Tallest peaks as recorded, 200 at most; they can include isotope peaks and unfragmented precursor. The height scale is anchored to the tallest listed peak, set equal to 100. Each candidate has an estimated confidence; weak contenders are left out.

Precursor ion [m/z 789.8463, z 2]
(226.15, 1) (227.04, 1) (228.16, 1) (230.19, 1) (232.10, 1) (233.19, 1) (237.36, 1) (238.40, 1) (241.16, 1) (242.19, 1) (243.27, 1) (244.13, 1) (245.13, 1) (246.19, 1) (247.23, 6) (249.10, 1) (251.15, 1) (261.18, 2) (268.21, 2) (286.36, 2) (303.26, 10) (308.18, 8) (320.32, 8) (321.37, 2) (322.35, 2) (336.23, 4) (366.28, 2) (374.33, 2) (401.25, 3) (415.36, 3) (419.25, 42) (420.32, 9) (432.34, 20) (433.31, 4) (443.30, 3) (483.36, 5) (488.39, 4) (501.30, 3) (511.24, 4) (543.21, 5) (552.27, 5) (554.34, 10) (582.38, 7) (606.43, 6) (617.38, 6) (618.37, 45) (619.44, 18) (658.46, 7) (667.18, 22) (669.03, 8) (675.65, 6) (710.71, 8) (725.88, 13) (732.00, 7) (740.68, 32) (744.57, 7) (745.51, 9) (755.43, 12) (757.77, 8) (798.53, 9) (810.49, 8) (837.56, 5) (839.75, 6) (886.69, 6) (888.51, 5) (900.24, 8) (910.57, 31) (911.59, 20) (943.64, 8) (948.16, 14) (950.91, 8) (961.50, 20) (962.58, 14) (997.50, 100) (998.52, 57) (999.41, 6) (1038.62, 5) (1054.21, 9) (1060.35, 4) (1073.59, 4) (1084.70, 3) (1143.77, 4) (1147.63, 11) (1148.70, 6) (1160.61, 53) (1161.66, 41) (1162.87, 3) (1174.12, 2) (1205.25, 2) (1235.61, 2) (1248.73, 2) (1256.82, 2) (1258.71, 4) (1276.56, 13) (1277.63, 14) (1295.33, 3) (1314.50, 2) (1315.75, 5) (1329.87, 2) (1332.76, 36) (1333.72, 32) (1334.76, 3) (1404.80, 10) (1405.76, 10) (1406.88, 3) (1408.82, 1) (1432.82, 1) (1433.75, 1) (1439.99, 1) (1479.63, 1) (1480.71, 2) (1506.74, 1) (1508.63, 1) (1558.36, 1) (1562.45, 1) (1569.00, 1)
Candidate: VFD(+57.02)YSEYWEGAR
Confidence in the match: good
Alternative assignments: -
Modifications: carbamidomethylation on D3
Elemental formula: C73H95N17O23
Calculated mass: 1577.6787 Da
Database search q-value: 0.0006
Residues whose order the peaks leave open: G10-A11
Fragment ions: 247.23 (b2); 286.36 (y3-NH3); 303.26 (y3); 401.25 (b3-H2O); 415.36 (y4-NH3); 419.25 (b3); 420.32 (b3 13C); 432.34 (y4); 433.31 (y4 13C); 554.34 (a4); 582.38 (b4); 618.37 (y5); 619.44 (y5 13C); 667.18 (y10++); 740.68 (y11++); 798.53 (b6); 910.57 (y7); 911.59 (y7 13C); 943.64 (b7-H2O); 961.50 (b7); 962.58 (b7 13C); 997.50 (y8); 998.52 (y8 13C); 1147.63 (b8); 1148.70 (b8 13C); 1160.61 (y9); 1161.66 (y9 13C); 1248.73 (a9); 1258.71 (b9-H2O); 1276.56 (b9); 1332.76 (y10); 1404.80 (b11); 1405.76 (b11 13C)

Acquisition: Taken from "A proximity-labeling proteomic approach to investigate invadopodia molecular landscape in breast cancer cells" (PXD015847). The sample derives from Homo sapiens. Sample conditions: strain: MDA-MB-231; material: cells; extract: avidin pulldown of biotinylated proteins. Digest: trypsin. Instrument of acquisition: LTQ Orbitrap Velos. MS2 resolution: low (0.5 m/z tolerance).